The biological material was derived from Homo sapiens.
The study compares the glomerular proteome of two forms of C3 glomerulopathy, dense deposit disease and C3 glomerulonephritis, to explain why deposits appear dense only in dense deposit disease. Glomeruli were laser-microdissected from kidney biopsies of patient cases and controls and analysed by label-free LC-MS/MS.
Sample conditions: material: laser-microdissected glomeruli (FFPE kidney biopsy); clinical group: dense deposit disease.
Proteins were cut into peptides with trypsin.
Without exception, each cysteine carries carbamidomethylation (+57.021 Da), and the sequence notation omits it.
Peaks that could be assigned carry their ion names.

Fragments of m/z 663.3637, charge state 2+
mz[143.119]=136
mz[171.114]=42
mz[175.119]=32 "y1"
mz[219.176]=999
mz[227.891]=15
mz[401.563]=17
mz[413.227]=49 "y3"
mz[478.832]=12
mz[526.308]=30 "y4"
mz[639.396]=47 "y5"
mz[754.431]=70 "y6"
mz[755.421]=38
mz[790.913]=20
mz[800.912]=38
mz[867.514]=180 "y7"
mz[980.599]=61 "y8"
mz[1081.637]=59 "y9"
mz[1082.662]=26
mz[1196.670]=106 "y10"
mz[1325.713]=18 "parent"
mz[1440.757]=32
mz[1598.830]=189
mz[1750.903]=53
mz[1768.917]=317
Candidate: EDTIIDIITHR (0.90)
Mods: none; Chemical formula: C57H96N16O20; Error: +10.7 ppm; Explained intensity: 25%; Bonds covered: 9 of 10; Protein: Annexin A6 (ANXA6, P08133); Cleavage: one end was not made by the enzyme